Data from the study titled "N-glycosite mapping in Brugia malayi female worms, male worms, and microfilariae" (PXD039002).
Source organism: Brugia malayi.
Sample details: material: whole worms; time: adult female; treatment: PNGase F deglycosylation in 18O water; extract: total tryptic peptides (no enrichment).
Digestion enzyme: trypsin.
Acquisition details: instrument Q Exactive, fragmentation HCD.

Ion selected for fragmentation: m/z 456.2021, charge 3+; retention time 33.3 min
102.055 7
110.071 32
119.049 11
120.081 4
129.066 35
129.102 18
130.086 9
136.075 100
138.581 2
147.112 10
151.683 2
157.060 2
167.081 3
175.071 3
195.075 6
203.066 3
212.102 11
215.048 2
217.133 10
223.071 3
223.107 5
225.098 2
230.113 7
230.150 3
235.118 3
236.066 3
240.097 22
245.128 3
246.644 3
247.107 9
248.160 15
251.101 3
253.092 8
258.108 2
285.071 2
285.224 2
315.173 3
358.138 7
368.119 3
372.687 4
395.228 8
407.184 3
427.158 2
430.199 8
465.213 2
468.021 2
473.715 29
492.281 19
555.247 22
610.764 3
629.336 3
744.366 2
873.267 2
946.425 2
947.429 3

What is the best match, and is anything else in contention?
EQYSDDHPFTK
Certainty: 99%

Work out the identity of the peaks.
imm. Y: 136.075
imm. H: 110.071
y8++: 473.715
y9++: 555.247
b2-H2O+: 240.097
y4+: 492.281
y1-H2O+: 129.102
y2+: 248.160
internal-PF-CO: 217.133
y1+: 147.112
y1-NH3+: 130.086
internal-DH: 253.092
y7++: 430.199
y3+: 395.228
a1+: 102.055
a2+: 230.113
internal-YS-CO: 223.107
imm. F: 120.081
y6++: 372.687
internal-HP: 235.118
y10-NH3++: 610.764
internal-PF: 245.128
y4++: 246.644
y5+: 629.336
internal-DDH: 368.119
y5++: 315.173
y2-H2O+: 230.150
internal-SD: 203.066
internal-SD-CO: 175.071
internal-YS: 251.101
y6+: 744.366
b2+: 258.108
internal-DH-CO: 225.098
y8+: 946.425

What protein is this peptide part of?
Bm13802 (bma-ltah-1.2, A0A0H5S576), residues 348 to 358; the same sequence is also encoded elsewhere (other genes: 1).

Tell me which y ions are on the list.
y1, y2, y3, y4, y5, y6, y7, y8 and y9.

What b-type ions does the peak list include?
b2.

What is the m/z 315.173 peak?
It is y5++ at m/z 315.173: the last 5 residues (HPFTK), charge 2+.